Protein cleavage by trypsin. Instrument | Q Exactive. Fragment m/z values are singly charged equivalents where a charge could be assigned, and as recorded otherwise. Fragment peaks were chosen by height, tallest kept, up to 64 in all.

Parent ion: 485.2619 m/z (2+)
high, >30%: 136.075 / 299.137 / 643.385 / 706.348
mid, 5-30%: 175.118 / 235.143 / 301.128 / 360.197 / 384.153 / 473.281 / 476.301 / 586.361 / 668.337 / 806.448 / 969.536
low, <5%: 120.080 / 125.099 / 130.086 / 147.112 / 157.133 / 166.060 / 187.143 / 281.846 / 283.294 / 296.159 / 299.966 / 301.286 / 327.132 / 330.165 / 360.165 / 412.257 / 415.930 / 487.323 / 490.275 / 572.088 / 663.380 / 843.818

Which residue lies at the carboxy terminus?
R (arginine).

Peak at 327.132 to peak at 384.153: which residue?
Measured gap 57.021 versus residue mass 57.021: a match to glycine (G).

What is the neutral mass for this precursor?
Subtract 1.00728 from the m/z and multiply the result by 2: 968.509 Da.

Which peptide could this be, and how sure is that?
* YYGLLGQR, confident, 99%

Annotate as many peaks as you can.
175.118 is y1; 360.197 is y3; 473.281 is y4; 586.361 is y5; 643.385 is y6; 806.448 is y7; 327.132 is b2; 384.153 is b3; 299.137 is a2; 136.075 is imm Y

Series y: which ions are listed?
y1, y3, y4, y5, y6 and y7.

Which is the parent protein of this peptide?
At1g80930/F23A5_23 (At1g80930, Q9SAG7), residues 701 to 708 (not unique: other genes encoding it, 2).

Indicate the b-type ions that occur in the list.
b2 and b3.

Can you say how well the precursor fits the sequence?
The calculated value is m/z 485.2613, and the resulting error is +1.3 ppm.